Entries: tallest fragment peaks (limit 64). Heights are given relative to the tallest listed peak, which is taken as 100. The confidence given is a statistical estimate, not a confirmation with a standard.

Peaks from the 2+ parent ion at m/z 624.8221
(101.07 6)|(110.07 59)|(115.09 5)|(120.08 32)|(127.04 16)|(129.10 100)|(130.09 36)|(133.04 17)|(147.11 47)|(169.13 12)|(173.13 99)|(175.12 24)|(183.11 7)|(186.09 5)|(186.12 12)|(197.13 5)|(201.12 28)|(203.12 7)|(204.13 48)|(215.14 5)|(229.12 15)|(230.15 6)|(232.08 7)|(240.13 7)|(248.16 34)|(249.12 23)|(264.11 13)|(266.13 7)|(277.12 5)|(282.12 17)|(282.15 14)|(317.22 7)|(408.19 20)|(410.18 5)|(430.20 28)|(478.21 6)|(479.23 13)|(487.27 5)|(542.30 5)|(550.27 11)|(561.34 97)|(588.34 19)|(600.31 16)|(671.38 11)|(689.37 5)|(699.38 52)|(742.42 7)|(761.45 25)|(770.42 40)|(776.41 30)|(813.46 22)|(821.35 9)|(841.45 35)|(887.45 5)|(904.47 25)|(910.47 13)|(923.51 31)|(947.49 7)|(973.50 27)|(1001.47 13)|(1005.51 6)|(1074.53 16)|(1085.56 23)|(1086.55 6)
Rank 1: SRADLGVAAC(cam)TK
Conf.: 0.99
Mods: carbamidomethylation on C10
Calculated monoisotopic mass: 1247.6292 Da
Precursor mass error: +0.3 ppm
Matched intensity: 37%
Bonds covered: 8 of 11
Protein: H/ACA ribonucleoprotein complex subunit 2 (NCU08951, Q1K6L4)
Location: 163-174
Taxon: Neurospora crassa
Neutral mass: 1247.630 Da
Order not fixed by the main ion series: S1-R2, A3-D4, L5-G6
Labelled peaks: 147.11 y1 +K; 248.16 y2 +T; 408.19 y3 +C(cam); 479.23 y4 +A; 550.27 y5 +A; 1005.51 y10; 430.20 b4; 600.31 b6 +LG; 699.38 b7 +V; 770.42 b8 +A; 841.45 b9 +A; 129.10 y1-H2O; 130.09 y1-NH3; 230.15 y2-H2O; 671.38 a7; 742.42 a8; 813.46 a9; 133.04 immonium C(cam)

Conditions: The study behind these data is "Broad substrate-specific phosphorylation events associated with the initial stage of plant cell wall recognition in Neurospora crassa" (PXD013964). The biological material was derived from Neurospora crassa. Digestion of the proteins employed trypsin. Analysis was carried out on Q Exactive.